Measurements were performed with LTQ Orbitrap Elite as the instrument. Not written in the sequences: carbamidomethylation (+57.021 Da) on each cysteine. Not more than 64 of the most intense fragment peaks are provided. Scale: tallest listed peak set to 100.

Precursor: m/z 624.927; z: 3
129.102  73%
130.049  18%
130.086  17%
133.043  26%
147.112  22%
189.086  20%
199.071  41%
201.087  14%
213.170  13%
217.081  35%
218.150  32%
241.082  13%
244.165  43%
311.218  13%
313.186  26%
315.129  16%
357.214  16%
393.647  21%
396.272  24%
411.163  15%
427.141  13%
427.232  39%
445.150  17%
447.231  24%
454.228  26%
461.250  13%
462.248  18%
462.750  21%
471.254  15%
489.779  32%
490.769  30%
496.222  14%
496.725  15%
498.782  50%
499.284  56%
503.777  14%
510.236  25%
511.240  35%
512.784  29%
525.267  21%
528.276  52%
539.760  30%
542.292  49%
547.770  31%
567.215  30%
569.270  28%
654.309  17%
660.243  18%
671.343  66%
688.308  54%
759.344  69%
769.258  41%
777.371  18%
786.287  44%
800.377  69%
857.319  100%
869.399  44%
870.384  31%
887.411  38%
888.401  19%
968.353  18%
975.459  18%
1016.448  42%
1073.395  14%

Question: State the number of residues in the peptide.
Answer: 16 residues.

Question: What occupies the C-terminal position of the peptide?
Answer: The residue is lysine (K).

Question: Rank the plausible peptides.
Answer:
1) KVENAEESEACTNS(ph)PK (firm)

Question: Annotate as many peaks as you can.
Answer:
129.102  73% y1-H2O+
130.049  18% none
130.086  17% y1-NH3+
133.043  26% immonium C(cam)
147.112  22% y1+
189.086  20% int(ES-CO)
199.071  41% int(ES-H2O)
201.087  14% int(AE)
213.170  13% none
217.081  35% int(ES)
218.150  32% none
241.082  13% none
244.165  43% y2+
311.218  13% none
313.186  26% y3-H3PO4+
315.129  16% int(ENA)
357.214  16% b3+
393.647  21% y6++
396.272  24% none
411.163  15% y3+
427.141  13% none
427.232  39% y4-H3PO4+
445.150  17% none
447.231  24% none
454.228  26% b4-NH3+
461.250  13% none
462.248  18% none
462.750  21% none
471.254  15% b4+
489.779  32% none
490.769  30% none
496.222  14% none
496.725  15% none
498.782  50% none
499.284  56% none
503.777  14% none
510.236  25% none
511.240  35% none
512.784  29% none
525.267  21% b5-NH3+
528.276  52% y5-H3PO4+
539.760  30% none
542.292  49% b5+
547.770  31% none
567.215  30% none
569.270  28% none
654.309  17% b6-NH3+
660.243  18% none
671.343  66% b6+
688.308  54% y6-H3PO4+
759.344  69% y7-H3PO4+
769.258  41% y6-NH3+
777.371  18% none
786.287  44% y6+
800.377  69% b7+
857.319  100% y7+
869.399  44% b8-H2O+
870.384  31% b8-NH3+
887.411  38% b8+
888.401  19% b8+ isotope
968.353  18% y8-H2O+
975.459  18% none
1016.448  42% b9+
1073.395  14% y9+